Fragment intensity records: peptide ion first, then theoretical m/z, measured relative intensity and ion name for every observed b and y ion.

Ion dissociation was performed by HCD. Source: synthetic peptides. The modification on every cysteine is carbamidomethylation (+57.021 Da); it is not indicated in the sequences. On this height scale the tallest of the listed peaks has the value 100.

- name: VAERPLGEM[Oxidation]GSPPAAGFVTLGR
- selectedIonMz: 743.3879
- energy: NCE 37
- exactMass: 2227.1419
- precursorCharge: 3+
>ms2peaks
171.113  9 = b2
175.119  14 = y1
232.140  5 = y2
300.155  2 = b3
345.224  4 = y3
426.732  3 = b8(2+)
446.272  12 = y4
456.257  18 = b4
494.782  20 = y10(2+)
543.309  59 = y11(2+)
545.341  16 = y5
553.309  2 = b5
666.393  9 = b6
692.409  9 = y6
723.415  9 = b7
749.430  41 = y7
753.375  6 = y15(2+)
820.468  43 = y8
852.457  32 = b8
891.505  46 = y9
988.557  100 = y10
999.493  4 = b9
1056.514  4 = b10
1085.610  63 = y11
1143.546  20 = b11
1229.664  4 = y13
END

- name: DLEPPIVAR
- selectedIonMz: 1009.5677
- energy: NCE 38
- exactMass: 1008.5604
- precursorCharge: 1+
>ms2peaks
175.119  27 = y1
229.118  14 = b2
246.156  6 = y2
345.224  4 = y3
358.161  6 = b3
455.214  5 = b4
552.266  4 = b5
555.361  6 = y5
652.414  100 = y6
764.419  2 = b7
781.457  2 = y7
894.541  21 = y8
END

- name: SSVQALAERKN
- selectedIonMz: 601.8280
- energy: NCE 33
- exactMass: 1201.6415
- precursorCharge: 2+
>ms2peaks
133.061  41 = y1
175.071  17 = b2
274.140  18 = b3
402.198  21 = b4
417.257  17 = y3
465.262  27 = y8(2+)
473.235  32 = b5
514.796  39 = y9(2+)
546.299  29 = y4
558.312  12 = y10(2+)
617.337  77 = y5
730.421  84 = y6
801.458  100 = y7
929.516  59 = y8
942.500  11 = b9
END

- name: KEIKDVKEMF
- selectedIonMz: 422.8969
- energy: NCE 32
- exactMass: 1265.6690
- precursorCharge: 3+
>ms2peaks
166.086  100 = y1
258.145  7 = b2
297.127  3 = y2
307.679  3 = b5(2+)
357.213  7 = b6(2+)
371.229  10 = b3
448.731  3 = y7(2+)
485.782  13 = b8(2+)
551.302  5 = b9(2+)
554.264  10 = y4
569.794  2 = y9(2+)
614.351  3 = b5
653.333  3 = y5
713.419  8 = b6
768.360  3 = y6
896.455  5 = y7
END

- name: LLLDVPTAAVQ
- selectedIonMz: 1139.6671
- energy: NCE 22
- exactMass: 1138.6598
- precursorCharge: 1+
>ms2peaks
455.286  2 = b4
554.355  11 = b5
586.320  100 = y6
651.408  2 = b6
685.388  7 = y7
752.455  4 = b7
800.415  3 = y8
823.492  21 = b8
894.529  38 = b9
913.499  4 = y9
993.598  46 = b10
END

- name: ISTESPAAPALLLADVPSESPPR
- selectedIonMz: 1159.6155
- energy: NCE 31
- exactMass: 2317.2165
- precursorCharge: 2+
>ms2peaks
175.119  3 = y1
201.123  4 = b2
272.172  2 = y2
302.171  1 = b3
369.224  18 = y3
431.214  2 = b4
456.257  20 = y4
518.246  4 = b5
585.299  2 = y5
615.298  2 = b6
672.331  2 = y6
686.336  5 = b7
757.373  16 = b8
769.384  61 = y7
781.433  4 = y15(2+)
816.951  1 = y16(2+)
854.425  1 = b9
868.452  60 = y8
900.996  4 = y18(2+)
925.463  2 = b10
983.479  22 = y9
1038.547  2 = b11
1054.516  34 = y10
1167.600  32 = y11
1280.684  22 = y12
1393.769  10 = y13
1464.806  4 = y14
1561.858  100 = y15
1632.896  10 = y16
1703.933  4 = y17
1800.985  15 = y18
1888.017  2 = y19
END